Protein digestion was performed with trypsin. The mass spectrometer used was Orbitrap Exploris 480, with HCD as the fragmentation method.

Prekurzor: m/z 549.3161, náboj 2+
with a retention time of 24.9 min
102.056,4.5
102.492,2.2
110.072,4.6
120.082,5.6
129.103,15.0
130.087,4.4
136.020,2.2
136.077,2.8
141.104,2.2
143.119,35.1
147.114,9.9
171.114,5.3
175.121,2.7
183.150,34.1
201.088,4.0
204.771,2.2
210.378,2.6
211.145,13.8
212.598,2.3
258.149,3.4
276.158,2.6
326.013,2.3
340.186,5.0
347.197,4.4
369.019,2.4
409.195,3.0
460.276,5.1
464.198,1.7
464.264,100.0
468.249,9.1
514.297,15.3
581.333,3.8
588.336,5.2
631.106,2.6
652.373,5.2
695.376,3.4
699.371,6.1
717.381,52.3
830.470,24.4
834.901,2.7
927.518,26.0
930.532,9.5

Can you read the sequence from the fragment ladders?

Precursor neutral mass is 1096.618 Da (m/z 549.3161, charge state 2+).

Reading the y ions from the C-terminus, with water plus a proton (19.018) as the start:
y1 147.114: +128.096 = K
y2 276.158: +129.044 = E
y3 347.197: +71.039 = A
y4 460.276: +113.079 = L/I
y5 588.336: +128.060 = Q
y6 717.381: +129.045 = E
y7 830.470: +113.089 = L/I
y8 927.518: +97.048 = P
Difference between MH+ and the last y ion: 170.11 = possibly A + V, or G + L/I (order not shown)

That gives [170.11]PLEQLAEK; these steps do not settle the rest. Mass does not tell L from I, so L stands for either.

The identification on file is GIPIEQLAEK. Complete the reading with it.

170.11 Da is GI, whose residues add up to 170.106.
Whole peptide: calculated 1096.613 Da, measured 1096.618.

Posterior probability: 99%
Annotated peaks:
102.056,E immonium
129.103,y1-H2O
130.087,y1-NH3
143.119,a2
147.114,y1
171.114,b2
183.150,int. IP-CO
201.088,int. AE
211.145,int. IP
258.149,y2-H2O
276.158,y2
340.186,int. PIE
347.197,y3
460.276,y4
464.264,y8^2
468.249,int. PIEQ
581.333,int. PIEQL
588.336,y5
652.373,int. PIEQLA
699.371,y6-H2O
717.381,y6
830.470,y7
927.518,y8